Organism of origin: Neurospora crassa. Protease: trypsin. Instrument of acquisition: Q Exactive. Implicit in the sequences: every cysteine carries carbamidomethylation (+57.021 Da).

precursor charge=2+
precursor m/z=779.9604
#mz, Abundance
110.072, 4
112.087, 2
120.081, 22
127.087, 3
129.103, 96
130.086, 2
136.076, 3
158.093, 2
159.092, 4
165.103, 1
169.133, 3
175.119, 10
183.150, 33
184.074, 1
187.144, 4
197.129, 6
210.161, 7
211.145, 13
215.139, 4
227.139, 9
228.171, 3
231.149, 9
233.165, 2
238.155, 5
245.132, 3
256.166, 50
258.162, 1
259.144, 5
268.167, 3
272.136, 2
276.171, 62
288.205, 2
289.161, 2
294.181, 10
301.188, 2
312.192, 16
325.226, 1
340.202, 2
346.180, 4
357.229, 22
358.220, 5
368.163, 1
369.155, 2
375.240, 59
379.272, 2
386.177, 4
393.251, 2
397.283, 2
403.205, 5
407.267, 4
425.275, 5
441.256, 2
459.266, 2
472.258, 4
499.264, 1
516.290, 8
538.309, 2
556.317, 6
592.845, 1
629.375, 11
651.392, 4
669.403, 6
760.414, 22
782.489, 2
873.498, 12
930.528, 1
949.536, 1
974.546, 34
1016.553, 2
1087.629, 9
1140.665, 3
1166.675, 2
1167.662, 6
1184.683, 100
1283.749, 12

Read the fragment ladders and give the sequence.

Precursor record: m/z 779.9604 | charge 2+ | neutral mass 1557.906 Da.

y ladder (C-terminus first), start = water + proton (19.018):
y1 175.119: +156.101 = R
y2 289.161: +114.042 = N
y3 403.205: +114.044 = N
y4 516.290: +113.085 = L/I
y5 629.375: +113.085 = L/I
y6 760.414: +131.039 = M
y7 873.498: +113.084 = L/I
y8 974.546: +101.048 = T
y9 1087.629: +113.083 = L/I
y10 1184.683: +97.054 = P
y11 1283.749: +99.066 = V
What remains between the final y ion and the whole peptide (MH+)? 275.16 = maybe F + K; order not shown

b ladder (N-terminus first), start = proton (1.007):
b2 276.171: +275.164 = maybe F + K; order not shown
b3 375.240: +99.069 = V

Putting the steps together: <275.164>VPLTLMLLNNR. This is not a full sequence. Read L as L or I.

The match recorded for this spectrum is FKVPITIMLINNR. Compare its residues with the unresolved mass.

FK accounts for the 275.164 gap (calc. 275.163).
Peptide mass: 1557.907 Da (calculated).

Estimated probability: 99%
Peaks accounted for: R-NH3 immonium at 112.087; F immonium at 120.081; y1-NH3 at 158.093; int. VP-CO at 169.133; y1 at 175.119; int. PI-CO at 183.150; int. IT-CO at 187.144; int. VP at 197.129; int. PI at 211.145; int. IT at 215.139; int. KV at 228.171; int. IM at 245.132; b2-H2O at 258.162; b2-NH3 at 259.144; y2-NH3 at 272.136; b2 at 276.171; y2 at 289.161; int. PIT-H2O at 294.181; int. PIT at 312.192; int. KVP at 325.226; int. TIM at 346.180; b3-H2O at 357.229; b3 at 375.240; y3-NH3 at 386.177; y3 at 403.205; int. PITI at 425.275; int. ITIM at 459.266; int. MLIN at 472.258; y4-NH3 at 499.264; y4 at 516.290; int. PITIM at 556.317; y10(2+) at 592.845; y5 at 629.375; b6-NH3 at 669.403; y6 at 760.414; b7-NH3 at 782.489; y7 at 873.498; y8 at 974.546; y9 at 1087.629; y10-H2O at 1166.675; y10-NH3 at 1167.662; y10 at 1184.683; y11 at 1283.749